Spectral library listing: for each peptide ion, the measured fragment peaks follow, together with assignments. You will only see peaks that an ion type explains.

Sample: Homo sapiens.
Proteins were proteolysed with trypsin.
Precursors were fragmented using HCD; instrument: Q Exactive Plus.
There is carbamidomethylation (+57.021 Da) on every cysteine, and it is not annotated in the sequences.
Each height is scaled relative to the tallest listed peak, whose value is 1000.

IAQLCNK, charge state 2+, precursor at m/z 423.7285
add_peak(84.045, 106) = immonium Q-NH3
add_peak(84.081, 74) = immonium K-NH3
add_peak(86.097, 1000) = immonium L/I
add_peak(101.071, 135) = immonium Q
add_peak(129.102, 148) = y1-H2O
add_peak(130.086, 38) = y1-NH3
add_peak(133.043, 38) = immonium C(cam)
add_peak(147.112, 117) = y1
add_peak(157.133, 290) = a2
add_peak(185.128, 153) = b2
add_peak(244.128, 29) = y2-NH3
add_peak(261.155, 79) = y2
add_peak(313.186, 49) = b3
add_peak(421.184, 120) = y3
add_peak(534.269, 147) = y4
add_peak(645.302, 120) = y5-NH3
add_peak(662.329, 147) = y5
add_peak(733.363, 244) = y6
Chance of being right: 99%